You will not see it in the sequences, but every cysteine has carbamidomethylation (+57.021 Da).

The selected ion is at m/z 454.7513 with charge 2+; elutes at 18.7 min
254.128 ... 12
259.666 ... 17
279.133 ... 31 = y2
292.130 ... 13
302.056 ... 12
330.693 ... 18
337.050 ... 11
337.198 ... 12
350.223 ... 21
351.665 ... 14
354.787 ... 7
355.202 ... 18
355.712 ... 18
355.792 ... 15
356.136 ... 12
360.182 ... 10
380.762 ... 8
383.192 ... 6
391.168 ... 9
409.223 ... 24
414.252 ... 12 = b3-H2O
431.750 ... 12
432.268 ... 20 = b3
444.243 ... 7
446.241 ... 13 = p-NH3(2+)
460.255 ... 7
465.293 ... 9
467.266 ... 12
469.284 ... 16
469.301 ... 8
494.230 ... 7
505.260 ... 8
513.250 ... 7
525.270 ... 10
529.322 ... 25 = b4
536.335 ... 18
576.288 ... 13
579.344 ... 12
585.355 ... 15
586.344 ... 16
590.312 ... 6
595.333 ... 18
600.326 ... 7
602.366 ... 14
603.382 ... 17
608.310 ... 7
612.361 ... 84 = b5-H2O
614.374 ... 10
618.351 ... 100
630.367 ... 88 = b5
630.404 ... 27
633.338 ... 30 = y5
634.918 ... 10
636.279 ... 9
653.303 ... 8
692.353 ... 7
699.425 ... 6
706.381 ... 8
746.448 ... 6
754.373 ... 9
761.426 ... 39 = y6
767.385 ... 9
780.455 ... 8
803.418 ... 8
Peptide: FKRPTPY (strong, 95%)
Mods: none
Chemical formula: C44H65N11O10
Monoisotopic mass: 907.4916 Da
Error: -3.9 ppm
Share of listed intensity explained: 32%
From protein: Membrane alanine aminopeptidase (CCNA_01202, A0A0H3C5Y0)
Residues: 558-564
Protein's organism: Caulobacter vibrioides

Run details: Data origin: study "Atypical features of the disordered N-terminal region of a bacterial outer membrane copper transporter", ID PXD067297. Taxonomy: Caulobacter vibrioides NA1000. Proteins were digested with trypsin. Analysis was carried out on timsTOF Pro.